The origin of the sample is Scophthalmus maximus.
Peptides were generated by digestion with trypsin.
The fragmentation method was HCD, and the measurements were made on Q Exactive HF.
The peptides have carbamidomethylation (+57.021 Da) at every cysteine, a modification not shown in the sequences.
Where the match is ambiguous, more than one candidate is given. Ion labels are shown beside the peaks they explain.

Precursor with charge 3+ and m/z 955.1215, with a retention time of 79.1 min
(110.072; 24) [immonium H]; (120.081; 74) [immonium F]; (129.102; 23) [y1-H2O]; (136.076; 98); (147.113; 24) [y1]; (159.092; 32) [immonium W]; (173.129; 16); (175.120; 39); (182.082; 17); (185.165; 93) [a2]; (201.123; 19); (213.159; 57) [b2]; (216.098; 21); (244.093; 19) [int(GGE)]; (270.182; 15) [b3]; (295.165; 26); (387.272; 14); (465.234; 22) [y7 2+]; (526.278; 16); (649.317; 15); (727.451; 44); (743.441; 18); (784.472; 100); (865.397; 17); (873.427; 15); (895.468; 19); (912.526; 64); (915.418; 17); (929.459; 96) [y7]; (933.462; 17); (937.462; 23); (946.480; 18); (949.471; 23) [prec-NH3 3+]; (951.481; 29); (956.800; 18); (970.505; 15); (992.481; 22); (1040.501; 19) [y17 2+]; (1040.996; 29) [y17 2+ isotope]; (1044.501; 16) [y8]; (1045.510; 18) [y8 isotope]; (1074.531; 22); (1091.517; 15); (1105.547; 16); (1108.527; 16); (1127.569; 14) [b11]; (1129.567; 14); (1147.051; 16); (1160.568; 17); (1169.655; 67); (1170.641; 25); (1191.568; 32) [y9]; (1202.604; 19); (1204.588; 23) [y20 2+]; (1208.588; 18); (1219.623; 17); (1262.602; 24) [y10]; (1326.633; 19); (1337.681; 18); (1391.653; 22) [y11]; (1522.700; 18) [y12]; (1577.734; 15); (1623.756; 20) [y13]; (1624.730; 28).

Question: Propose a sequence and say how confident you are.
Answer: VLGGENDVTELITMEAFDPHFNTWK (prob. 0.99)

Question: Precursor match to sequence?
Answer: Compared with the calculated m/z (955.1251), the error amounts to -3.8 ppm.

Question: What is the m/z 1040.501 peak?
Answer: That's y17 2+ at m/z 1040.501, in other words the last 17 residues (TELITMEAFDPHFNTWK), charge 2+.